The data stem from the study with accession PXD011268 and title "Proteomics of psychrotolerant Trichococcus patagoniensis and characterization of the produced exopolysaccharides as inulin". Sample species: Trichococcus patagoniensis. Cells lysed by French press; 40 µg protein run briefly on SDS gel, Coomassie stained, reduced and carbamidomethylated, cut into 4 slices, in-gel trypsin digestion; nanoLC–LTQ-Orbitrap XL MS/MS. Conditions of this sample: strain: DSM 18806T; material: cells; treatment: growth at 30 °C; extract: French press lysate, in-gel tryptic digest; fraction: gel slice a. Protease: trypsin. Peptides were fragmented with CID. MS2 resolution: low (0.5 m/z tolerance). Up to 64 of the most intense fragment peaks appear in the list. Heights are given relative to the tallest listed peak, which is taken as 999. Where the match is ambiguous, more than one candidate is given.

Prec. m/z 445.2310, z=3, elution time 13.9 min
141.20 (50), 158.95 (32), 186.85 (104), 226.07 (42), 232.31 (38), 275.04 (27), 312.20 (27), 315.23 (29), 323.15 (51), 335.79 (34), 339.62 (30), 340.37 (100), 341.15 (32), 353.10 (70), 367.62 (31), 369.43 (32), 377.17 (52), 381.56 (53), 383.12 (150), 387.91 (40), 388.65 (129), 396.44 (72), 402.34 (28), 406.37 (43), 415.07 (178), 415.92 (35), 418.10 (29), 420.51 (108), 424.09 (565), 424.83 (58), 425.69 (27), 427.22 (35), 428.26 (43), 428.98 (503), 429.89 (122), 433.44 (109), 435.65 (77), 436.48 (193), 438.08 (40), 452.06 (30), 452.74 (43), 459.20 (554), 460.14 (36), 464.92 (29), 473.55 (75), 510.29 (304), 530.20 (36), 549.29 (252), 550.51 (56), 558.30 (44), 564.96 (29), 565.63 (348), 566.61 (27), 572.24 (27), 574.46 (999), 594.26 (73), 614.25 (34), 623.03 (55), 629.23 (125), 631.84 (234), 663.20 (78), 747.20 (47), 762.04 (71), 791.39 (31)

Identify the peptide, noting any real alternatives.
ADQDKM[+15.9949]GIALQK, very high

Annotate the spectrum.
158.95 is a2, 186.85 is b2, 275.04 is y2, 340.37 is y9 3+, 383.12 is y10 3+, 388.65 is y7 2+, 428.98 is b8-H2O 2+, 452.74 is y8 2+, 459.20 is y4, 460.14 is y4 13C, 510.29 is y9 2+, 572.24 is y5, 574.46 is y10 2+, 629.23 is y6, 631.84 is y11 2+, 762.04 is b7

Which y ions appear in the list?
y2, y4, y5, y6, y7, y8, y9, y10 and y11.

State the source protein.
Elongation factor G (fusA, A0A2T5IP98), residues 418 to 429.